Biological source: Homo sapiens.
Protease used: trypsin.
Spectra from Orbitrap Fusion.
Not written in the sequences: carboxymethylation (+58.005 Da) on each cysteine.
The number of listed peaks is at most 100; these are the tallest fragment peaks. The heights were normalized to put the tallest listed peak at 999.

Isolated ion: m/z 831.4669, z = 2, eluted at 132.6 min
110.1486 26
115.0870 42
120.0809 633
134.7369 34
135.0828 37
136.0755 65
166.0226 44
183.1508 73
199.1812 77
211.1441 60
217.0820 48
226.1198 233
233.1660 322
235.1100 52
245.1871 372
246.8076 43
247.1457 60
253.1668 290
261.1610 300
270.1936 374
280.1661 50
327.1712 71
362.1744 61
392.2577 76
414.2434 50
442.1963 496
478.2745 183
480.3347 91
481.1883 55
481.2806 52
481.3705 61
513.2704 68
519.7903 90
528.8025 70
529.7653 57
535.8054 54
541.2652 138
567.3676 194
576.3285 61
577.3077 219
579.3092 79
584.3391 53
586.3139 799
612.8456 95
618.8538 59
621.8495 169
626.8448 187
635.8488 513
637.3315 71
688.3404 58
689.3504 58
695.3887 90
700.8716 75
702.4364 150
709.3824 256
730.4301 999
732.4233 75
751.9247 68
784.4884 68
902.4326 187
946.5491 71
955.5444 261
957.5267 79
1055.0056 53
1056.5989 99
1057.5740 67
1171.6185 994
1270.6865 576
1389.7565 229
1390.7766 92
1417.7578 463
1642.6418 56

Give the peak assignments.
245.1871 -> y2 +LI; 392.2577 -> y3 +F; 270.1936 -> b2 +LR; 480.3347 -> b4 +PL; 567.3676 -> b5 +S; 730.4301 -> b6 +Y; 414.2434 -> b7++ +P; 955.5444 -> b8 +Q; 478.2745 -> b8++; 1056.5989 -> b9 +T; 528.8025 -> b9++; 1171.6185 -> b10 +D; 586.3139 -> b10++; 1270.6865 -> b11 +V; 635.8488 -> b11++; 1417.7578 -> b12 +F; 709.3824 -> b12++; 253.1668 -> b2-NH3; 519.7903 -> b9-H2O++; 577.3077 -> b10-H2O++; 626.8448 -> b11-H2O++; 700.8716 -> b12-NH3++; 702.4364 -> a6; 1389.7565 -> a12; 183.1508 -> PL-CO internal; 211.1441 -> PL internal; 217.0820 -> TD internal; 226.1198 -> PQ internal; 233.1660 -> FL-CO internal; 247.1457 -> VF internal; 261.1610 -> FL internal; 327.1712 -> PQT internal; 362.1744 -> DVF internal; 442.1963 -> PQTD internal; 541.2652 -> PQTDV internal; 120.0809 -> imm(F); 136.0755 -> imm(Y)

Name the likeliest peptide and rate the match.
LRPLSYPQTDVFLI [99%]

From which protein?
Ras-related C3 botulinum toxin substrate 1 (RAC1, P63000), residues 67 to 80 (other genes whose proteins hold it: 2).